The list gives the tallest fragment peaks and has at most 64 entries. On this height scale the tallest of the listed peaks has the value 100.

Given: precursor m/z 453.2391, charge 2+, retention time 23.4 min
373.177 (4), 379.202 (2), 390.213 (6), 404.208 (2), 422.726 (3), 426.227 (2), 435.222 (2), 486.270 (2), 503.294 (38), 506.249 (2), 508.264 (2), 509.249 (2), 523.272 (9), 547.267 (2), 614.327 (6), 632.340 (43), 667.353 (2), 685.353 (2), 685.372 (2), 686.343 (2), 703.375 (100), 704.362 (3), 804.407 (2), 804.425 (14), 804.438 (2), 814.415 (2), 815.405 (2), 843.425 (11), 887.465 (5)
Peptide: TTAELQSR
Conf.: 99%
Competing matches: none close
Elemental formula: C36H64N12O15
Theoretical neutral mass: 904.4614 Da
Error: +2.5 ppm
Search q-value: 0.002
From protein: Internal (Core) protein (A0A6M4B765)
Order not shown by the fragments: Q6-R8
Peaks accounted for: 390.213 -> y3, 503.294 -> y4, 632.340 -> y5, 703.375 -> y6, 804.425 -> y7, 373.177 -> y3-NH3, 486.270 -> y4-NH3, 614.327 -> y5-H2O, 685.372 -> y6-H2O, 686.343 -> y6-NH3

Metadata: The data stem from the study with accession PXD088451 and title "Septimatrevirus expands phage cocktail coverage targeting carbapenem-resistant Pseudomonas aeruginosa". Enzyme: trypsin. Source instrument: timsTOF HT.